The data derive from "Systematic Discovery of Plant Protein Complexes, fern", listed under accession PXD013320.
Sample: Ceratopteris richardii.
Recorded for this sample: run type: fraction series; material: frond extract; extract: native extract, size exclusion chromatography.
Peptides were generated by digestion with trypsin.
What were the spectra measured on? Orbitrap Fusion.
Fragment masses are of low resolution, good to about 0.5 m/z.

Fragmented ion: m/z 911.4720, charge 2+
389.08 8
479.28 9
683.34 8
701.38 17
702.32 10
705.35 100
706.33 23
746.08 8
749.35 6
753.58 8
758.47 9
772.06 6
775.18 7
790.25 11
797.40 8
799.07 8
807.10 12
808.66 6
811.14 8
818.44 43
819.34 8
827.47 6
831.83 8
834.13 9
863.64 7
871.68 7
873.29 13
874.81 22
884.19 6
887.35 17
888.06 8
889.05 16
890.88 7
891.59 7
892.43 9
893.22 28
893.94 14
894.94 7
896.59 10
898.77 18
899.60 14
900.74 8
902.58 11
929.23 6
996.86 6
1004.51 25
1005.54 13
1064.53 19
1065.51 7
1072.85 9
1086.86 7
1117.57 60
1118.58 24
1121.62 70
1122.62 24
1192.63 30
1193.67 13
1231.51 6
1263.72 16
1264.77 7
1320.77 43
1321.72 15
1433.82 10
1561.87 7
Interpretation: WAMLGAAGFVIPEAFNK
Certainty: 0.65
Alternatives: WAMLGAAGFVLPEAFNK (0.35)
Observed mass: 1820.929 Da
Fragment annotation (top candidate): 389.08 = b3; 479.28 = y4; 683.34 = b7-H2O; 701.38 = b7; 702.32 = b7 13C; 705.35 = y6; 706.33 = y6 13C; 758.47 = b8; 818.44 = y7; 819.34 = y7 13C; 887.35 = b9-H2O; 902.58 = precursor-H2O^2; 1004.51 = b10; 1005.54 = b10 13C; 1064.53 = y9; 1065.51 = y9 13C; 1117.57 = b11; 1118.58 = b11 13C; 1121.62 = y10; 1122.62 = y10 13C; 1192.63 = y11; 1193.67 = y11 13C; 1263.72 = y12; 1264.77 = y12 13C; 1320.77 = y13; 1321.72 = y13 13C; 1433.82 = y14; 1561.87 = b15